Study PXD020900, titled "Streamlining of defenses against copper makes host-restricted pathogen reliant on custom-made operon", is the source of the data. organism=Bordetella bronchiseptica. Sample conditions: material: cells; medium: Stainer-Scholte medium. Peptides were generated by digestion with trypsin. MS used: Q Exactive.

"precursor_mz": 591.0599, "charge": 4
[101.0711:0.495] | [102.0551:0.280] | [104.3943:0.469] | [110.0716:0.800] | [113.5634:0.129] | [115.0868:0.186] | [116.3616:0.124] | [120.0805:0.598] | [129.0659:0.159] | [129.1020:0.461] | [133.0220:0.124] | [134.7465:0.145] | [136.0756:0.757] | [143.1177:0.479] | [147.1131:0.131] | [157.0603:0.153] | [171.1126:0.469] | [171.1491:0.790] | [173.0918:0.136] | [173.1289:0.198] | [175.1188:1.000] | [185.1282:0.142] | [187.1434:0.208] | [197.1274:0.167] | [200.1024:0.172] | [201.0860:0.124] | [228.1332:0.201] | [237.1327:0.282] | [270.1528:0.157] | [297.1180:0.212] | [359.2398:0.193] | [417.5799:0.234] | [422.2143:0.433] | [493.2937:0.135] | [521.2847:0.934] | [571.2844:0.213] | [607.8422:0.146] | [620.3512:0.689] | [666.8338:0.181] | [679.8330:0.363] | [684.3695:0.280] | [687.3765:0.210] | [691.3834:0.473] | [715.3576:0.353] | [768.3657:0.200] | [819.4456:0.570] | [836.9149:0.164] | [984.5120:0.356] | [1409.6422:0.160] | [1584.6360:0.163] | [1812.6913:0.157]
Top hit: VHGGAVVAQLAGIDDRDQAEALR
P(correct): 0.99
Chemical formula: C99H165N33O34
Backbone bonds with an ion: 11 of 22
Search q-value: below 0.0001
From protein: Ribosome maturation factor RimM (rimM, Q7WHM0)
Organism: Bordetella bronchiseptica
Precursor neutral mass: 2360.210 Da
Residues whose order the peaks leave open: V1-H2, G3-A5, G12-D17, Q18-E20, A21-L22
Identified fragments:
[101.0711:0.495] <Q immonium> | [102.0551:0.280] <E immonium> | [104.3943:0.469] <unassigned> | [110.0716:0.800] <H immonium> | [113.5634:0.129] <unassigned> | [115.0868:0.186] <unassigned> | [116.3616:0.124] <unassigned> | [120.0805:0.598] <unassigned> | [129.0659:0.159] <unassigned> | [129.1020:0.461] <unassigned> | [133.0220:0.124] <unassigned> | [134.7465:0.145] <unassigned> | [136.0756:0.757] <unassigned> | [143.1177:0.479] <unassigned> | [147.1131:0.131] <unassigned> | [157.0603:0.153] <unassigned> | [171.1126:0.469] <unassigned> | [171.1491:0.790] <unassigned> | [173.0918:0.136] <unassigned> | [173.1289:0.198] <unassigned> | [175.1188:1.000] <y1> | [185.1282:0.142] <unassigned> | [187.1434:0.208] <unassigned> | [197.1274:0.167] <unassigned> | [200.1024:0.172] <unassigned> | [201.0860:0.124] <unassigned> | [228.1332:0.201] <internal-GAV> | [237.1327:0.282] <b2> | [270.1528:0.157] <unassigned> | [297.1180:0.212] <unassigned> | [359.2398:0.193] <y3> | [417.5799:0.234] <unassigned> | [422.2143:0.433] <b5> | [493.2937:0.135] <unassigned> | [521.2847:0.934] <b6> | [571.2844:0.213] <unassigned> | [607.8422:0.146] <unassigned> | [620.3512:0.689] <b7> | [666.8338:0.181] <unassigned> | [679.8330:0.363] <y12++> | [684.3695:0.280] <unassigned> | [687.3765:0.210] <y6> | [691.3834:0.473] <b8> | [715.3576:0.353] <y13++> | [768.3657:0.200] <unassigned> | [819.4456:0.570] <b9> | [836.9149:0.164] <unassigned> | [984.5120:0.356] <unassigned> | [1409.6422:0.160] <unassigned> | [1584.6360:0.163] <unassigned> | [1812.6913:0.157] <unassigned>